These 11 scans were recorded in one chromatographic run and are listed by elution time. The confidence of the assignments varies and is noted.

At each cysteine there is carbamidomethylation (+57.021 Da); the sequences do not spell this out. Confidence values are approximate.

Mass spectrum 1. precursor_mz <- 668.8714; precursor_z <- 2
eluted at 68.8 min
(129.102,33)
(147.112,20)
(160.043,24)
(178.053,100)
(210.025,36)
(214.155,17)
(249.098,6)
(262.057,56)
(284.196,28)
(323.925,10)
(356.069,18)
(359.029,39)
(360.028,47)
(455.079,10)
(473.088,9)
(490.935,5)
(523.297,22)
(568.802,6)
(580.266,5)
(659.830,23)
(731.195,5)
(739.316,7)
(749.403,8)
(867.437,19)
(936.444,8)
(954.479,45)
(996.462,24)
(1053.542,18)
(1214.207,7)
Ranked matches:
#1 LGIVSGTWPAHAK | 0.90
Fragment ions:
| m/z | ion |
|---|---|
| 129.10 | y1-H2O |
| 147.11 | y1 |
| 284.20 | b3 |
| 523.30 | y5 |
| 867.44 | y8 |
| 954.48 | y9 |
| 1053.54 | y10 |

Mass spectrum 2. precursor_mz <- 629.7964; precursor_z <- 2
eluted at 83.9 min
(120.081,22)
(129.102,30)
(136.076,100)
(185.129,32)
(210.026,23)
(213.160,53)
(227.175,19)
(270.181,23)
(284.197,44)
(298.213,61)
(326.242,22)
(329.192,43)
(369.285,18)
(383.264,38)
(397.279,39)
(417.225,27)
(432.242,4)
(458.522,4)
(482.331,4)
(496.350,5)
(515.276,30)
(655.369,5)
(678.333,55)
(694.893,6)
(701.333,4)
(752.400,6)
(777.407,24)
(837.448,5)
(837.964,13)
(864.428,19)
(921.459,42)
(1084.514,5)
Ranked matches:
#1 SSYGSVYWPGR | 0.99
Fragment ions:
| m/z | ion |
|---|---|
| 136.08 | imm(Y) |
| 329.19 | y3 |
| 515.28 | y4 |
| 678.33 | y5 |
| 777.41 | y6 |
| 864.43 | y7 |
| 921.46 | y8 |
| 1084.51 | y9 |

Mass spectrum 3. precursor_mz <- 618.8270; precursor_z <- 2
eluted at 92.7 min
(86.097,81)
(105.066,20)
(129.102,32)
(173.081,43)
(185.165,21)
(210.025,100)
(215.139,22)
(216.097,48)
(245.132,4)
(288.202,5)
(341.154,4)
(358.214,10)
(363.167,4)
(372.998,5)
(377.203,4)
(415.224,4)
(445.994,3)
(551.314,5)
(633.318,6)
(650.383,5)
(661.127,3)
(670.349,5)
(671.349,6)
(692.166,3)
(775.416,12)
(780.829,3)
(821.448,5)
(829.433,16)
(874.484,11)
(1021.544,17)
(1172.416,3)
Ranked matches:
#1 SQFVGLDITEK | 0.90
Fragment ions:
| m/z | ion |
|---|---|
| 86.10 | imm(L/I) |
| 129.10 | y1-H2O |
| 216.10 | b2 |
| 363.17 | b3 |
| 377.20 | y3 |
| 775.42 | y7 |
| 874.48 | y8 |
| 1021.54 | y9 |

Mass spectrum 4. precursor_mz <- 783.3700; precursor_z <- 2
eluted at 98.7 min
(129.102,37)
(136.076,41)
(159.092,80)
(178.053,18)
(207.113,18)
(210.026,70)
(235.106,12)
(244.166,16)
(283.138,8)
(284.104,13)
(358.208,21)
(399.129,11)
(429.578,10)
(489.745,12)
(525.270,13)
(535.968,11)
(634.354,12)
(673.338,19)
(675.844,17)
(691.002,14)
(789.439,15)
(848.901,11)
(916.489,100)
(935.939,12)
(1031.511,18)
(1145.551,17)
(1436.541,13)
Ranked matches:
#1 AYWNDPNAYINPK | 0.99
Fragment ions:
| m/z | ion |
|---|---|
| 129.10 | y1-H2O |
| 136.08 | imm(Y) |
| 159.09 | imm(W) |
| 207.11 | a2 |
| 235.11 | b2 |
| 244.17 | y2 |
| 283.14 | internal PNA |
| 358.21 | y3 |
| 634.35 | y5 |
| 916.49 | y8 |
| 1031.51 | y9 |
| 1145.55 | y10 |

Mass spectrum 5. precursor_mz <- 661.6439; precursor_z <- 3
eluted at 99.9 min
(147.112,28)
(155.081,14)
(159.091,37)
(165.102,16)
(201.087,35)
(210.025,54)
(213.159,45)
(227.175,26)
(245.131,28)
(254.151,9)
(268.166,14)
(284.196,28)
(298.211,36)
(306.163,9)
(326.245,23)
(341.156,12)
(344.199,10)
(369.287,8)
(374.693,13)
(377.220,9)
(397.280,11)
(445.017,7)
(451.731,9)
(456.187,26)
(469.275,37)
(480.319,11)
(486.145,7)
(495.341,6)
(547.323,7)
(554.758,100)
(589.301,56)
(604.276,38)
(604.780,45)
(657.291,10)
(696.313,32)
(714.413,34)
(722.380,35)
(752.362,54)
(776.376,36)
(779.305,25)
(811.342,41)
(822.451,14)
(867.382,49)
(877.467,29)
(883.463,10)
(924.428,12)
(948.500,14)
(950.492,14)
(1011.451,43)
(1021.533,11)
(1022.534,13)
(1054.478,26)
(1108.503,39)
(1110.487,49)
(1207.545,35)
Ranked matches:
#1 FCKPGSVPGWDYPDMVK | 0.90
Fragment ions:
| m/z | ion |
|---|---|
| 147.11 | y1 |
| 159.09 | imm(W) |
| 254.15 | internal VPG |
| 377.22 | y3 |
| 456.19 | internal PGWD |
| 589.30 | y5 |
| 604.28 | y10^2+ |
| 604.78 | y10^2+ isotope |
| 752.36 | y6 |
| 776.38 | b7 |
| 867.38 | y7 |
| 1110.49 | y9 |
| 1207.55 | y10 |

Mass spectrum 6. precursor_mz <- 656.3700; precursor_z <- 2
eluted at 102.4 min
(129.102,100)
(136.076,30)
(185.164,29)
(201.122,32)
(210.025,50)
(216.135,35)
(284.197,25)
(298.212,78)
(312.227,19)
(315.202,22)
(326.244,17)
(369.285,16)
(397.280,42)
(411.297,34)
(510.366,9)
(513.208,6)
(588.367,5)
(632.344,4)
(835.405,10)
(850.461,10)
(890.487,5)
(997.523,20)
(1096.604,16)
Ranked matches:
#1 SKVFFDITIGGK | 0.90
Fragment ions:
| m/z | ion |
|---|---|
| 129.10 | y1-H2O |
| 216.14 | b2 |
| 315.20 | b3 |
| 588.37 | y6 |
| 850.46 | y8 |
| 997.52 | y9 |
| 1096.60 | y10 |

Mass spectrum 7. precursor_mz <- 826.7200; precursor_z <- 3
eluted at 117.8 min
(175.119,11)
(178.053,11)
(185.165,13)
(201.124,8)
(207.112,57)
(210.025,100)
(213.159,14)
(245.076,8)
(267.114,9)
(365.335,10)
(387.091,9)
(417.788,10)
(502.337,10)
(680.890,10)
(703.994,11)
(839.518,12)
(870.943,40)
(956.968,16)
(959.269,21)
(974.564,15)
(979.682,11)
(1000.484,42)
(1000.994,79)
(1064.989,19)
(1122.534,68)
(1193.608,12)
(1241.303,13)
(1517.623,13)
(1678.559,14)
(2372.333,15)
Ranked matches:
#1 SFDESGDGYCRTEGVAAIFIQR | 0.90
Fragment ions:
| m/z | ion |
|---|---|
| 175.12 | y1 |
| 207.11 | a2 |
| 245.08 | internal DE |
| 680.89 | y12^2+ |
| 870.94 | y15^2+ |
| 956.97 | y17^2+ |
| 974.56 | y9 |
| 1000.48 | y18^2+ |
| 1064.99 | y19^2+ |
| 1122.53 | y20^2+ |

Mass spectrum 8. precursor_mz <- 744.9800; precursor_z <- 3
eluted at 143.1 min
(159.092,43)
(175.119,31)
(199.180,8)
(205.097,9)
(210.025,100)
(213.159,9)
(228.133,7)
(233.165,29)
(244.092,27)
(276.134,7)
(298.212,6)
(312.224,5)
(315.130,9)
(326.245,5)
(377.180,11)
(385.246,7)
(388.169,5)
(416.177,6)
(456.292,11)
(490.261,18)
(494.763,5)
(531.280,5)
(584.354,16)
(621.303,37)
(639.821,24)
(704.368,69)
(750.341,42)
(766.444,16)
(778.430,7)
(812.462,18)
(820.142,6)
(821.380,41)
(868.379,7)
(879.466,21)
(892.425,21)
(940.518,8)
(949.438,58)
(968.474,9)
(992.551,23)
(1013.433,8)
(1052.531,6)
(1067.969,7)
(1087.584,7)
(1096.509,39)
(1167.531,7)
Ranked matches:
#1 DQATCGSCWAFGAAEMISDR | 0.90
Fragment ions:
| m/z | ion |
|---|---|
| 159.09 | imm(W) |
| 175.12 | y1 |
| 205.10 | internal FG |
| 244.09 | b2 |
| 276.13 | internal AFG |
| 315.13 | b3 |
| 377.18 | y3 |
| 416.18 | b4 |
| 490.26 | y4 |
| 621.30 | y5 |
| 750.34 | y6 |
| 821.38 | y7 |
| 892.43 | y8 |
| 949.44 | y9 |
| 1096.51 | y10 |
| 1167.53 | y11 |

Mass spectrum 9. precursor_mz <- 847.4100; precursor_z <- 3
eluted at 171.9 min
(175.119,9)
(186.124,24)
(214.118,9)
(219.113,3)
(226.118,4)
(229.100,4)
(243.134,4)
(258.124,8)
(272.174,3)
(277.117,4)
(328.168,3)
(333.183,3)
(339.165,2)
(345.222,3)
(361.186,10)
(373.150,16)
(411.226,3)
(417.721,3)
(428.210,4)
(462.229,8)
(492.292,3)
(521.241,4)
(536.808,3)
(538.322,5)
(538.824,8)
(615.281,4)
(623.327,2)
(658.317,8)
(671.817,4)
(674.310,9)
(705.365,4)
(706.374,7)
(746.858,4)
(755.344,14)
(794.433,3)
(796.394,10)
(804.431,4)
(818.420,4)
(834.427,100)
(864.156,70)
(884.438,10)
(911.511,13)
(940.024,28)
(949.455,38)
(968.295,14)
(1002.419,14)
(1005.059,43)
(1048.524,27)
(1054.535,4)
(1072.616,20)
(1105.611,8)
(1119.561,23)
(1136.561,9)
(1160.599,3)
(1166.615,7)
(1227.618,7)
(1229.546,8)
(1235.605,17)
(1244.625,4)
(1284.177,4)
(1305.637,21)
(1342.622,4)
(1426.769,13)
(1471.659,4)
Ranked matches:
#1 NKDFGQGLEFVWAVDPNMFAVR | 0.90
Fragment ions:
| m/z | ion |
|---|---|
| 175.12 | y1 |
| 226.12 | b2-NH3 |
| 345.22 | y3 |
| 417.72 | y7^2+ |
| 492.29 | y4 |
| 623.33 | y5 |
| 746.86 | b13^2+ |
| 796.39 | b14^2+ |
| 834.43 | y7 |
| 949.46 | y8 |
| 1048.52 | y9 |
| 1119.56 | y10 |
| 1235.61 | b11 |
| 1305.64 | y11 |

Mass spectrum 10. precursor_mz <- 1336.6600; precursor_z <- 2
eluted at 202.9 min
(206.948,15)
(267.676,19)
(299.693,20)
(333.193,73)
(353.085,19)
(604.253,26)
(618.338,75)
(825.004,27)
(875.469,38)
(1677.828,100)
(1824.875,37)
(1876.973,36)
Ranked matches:
#1 NAFASMILFGTDNNSTISGIWVWK | 0.60
Fragment ions:
| m/z | ion |
|---|---|
| 333.19 | y2 |
| 604.25 | b6-H2O |
| 618.34 | y4 |
| 875.47 | y7 |
| 1677.83 | y15 |
| 1824.88 | y16 |

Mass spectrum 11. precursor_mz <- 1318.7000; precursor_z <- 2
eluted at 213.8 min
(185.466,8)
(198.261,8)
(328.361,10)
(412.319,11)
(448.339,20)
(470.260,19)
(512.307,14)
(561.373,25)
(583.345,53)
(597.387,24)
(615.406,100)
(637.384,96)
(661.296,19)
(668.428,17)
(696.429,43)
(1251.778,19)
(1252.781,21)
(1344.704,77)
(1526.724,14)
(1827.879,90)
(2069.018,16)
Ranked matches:
#1 AILGDIIIPDGVDPAFLAALPEEMR | 0.90
Fragment ions:
| m/z | ion |
|---|---|
| 470.26 | b5 |
| 583.35 | b6 |
| 661.30 | y5 |
| 696.43 | b7 |
| 1344.70 | y12 |
| 1827.88 | y17 |

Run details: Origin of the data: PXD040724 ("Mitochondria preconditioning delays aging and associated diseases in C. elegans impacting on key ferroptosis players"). The sample was taken from Caenorhabditis elegans. Experimental condition: material: whole worms; extract: tryptic digest of worm lysate. Proteolytic enzyme: trypsin. Note that the instrument was Q Exactive.